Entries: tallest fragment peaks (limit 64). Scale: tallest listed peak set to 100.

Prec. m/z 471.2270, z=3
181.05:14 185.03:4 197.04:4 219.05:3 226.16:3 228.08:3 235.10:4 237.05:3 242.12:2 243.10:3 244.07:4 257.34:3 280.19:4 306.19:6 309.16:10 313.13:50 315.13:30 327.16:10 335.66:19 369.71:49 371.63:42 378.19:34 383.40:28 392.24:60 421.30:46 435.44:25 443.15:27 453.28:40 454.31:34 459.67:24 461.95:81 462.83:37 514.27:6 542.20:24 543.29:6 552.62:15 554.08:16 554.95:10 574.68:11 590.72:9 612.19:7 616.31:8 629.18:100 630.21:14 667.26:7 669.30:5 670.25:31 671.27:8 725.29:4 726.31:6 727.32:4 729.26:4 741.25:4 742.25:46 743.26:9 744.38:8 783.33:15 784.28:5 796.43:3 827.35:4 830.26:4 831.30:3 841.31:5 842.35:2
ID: GTHFVQLC[Carbamidomethyl]C[Carbamidomethyl]QR[Label:13C(6)] (near certain, 99%)
Chemical formula: C52[13C]6H92N20O17S2 | Monoisotopic mass: 1410.6592 Da | Cleavages seen: 7 of 10 | Species: Homo sapiens | Observed mass: 1410.659 Da
Annotated peaks:
m/z 181.05: y1+
m/z 309.16: y2+
m/z 235.10: y3++
m/z 629.18: y4+
m/z 315.13: y4++
m/z 742.25: y5+
m/z 371.63: y5++
m/z 435.44: y6++
m/z 443.15: b4+
m/z 542.20: b5+
m/z 670.25: b6+
m/z 335.66: b6++
m/z 783.33: b7+
m/z 392.24: b7++
m/z 552.62: b9++
m/z 616.31: b10++
m/z 612.19: y4-NH3+
m/z 725.29: y5-NH3+
m/z 327.16: b6-NH3++ or b6-H2O++
m/z 543.29: b5+ iso1
m/z 630.21: y4+ iso1
m/z 671.27: b6+ iso1
m/z 743.26: y5+ iso1
m/z 784.28: b7+ iso1

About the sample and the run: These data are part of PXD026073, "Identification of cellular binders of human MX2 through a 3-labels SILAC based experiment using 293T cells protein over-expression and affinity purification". The sample was taken from Homo sapiens. The sample: strain: 293T; material: cell lysate; extract: streptavidin affinity purification. Digestion enzyme: trypsin. Instrument: LTQ Orbitrap Velos. The fragment scans are low resolution (about ±0.5 m/z).